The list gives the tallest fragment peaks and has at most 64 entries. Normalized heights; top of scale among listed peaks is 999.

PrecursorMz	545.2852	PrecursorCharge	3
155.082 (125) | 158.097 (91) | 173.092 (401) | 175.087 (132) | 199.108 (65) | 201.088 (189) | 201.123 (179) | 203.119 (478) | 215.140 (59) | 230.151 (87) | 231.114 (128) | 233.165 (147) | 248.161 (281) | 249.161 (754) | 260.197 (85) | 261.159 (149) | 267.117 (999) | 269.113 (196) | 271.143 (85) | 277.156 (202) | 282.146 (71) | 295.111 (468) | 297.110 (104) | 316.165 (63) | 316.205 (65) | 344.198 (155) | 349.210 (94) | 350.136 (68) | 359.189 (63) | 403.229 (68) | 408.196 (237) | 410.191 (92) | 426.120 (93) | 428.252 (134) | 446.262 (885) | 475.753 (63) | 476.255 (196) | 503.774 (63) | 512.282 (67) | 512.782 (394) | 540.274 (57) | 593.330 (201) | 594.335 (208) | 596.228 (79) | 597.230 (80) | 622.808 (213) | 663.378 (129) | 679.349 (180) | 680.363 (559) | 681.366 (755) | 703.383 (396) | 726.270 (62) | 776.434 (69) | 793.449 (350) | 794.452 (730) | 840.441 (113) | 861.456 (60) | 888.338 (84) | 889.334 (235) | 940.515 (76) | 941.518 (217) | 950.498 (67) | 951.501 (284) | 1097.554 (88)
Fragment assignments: 260.197 y2 +LK | 703.383 y6 | 840.441 y7 +H | 1097.554 y9 +EQ | 622.808 y10 2+ +F | 679.349 y11 2+ +I | 277.156 b2 +LY | 215.140 y4-NH3 2+ | 950.498 y8-H2O | 475.753 y8-H2O 2+ | 540.274 y9-H2O 2+ | 249.161 a2
Best hit: LYIFEQHPC(cam)VSLK (0.99)
Monoisotopic mass: 1632.8334 Da
Measured neutral mass: 1632.834 Da
Order not shown by the fragments: L1-Y2, E5-Q6, P8-S11, L12-K13
Likely co-fragmented peptide: M(ox)FLSFPTTK (2+), giving 248.161 y2 | 295.111 b2 | 349.210 y3 | 408.196 b3 | 446.262 y4 | 593.330 y5 | 680.363 y6 | 793.449 y7 | 940.515 y8

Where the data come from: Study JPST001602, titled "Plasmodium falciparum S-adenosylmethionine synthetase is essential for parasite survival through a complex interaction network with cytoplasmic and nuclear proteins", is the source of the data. Recorded for this sample: organism: Plasmodium falciparum; strain: NF54; extract: streptavidin pull-down of biotinylated proteins; method: nanoLC-MS/MS Orbitrap Exploris 480 DDA positive mode. Proteins were digested with trypsin. For these spectra the fragmentation method was HCD.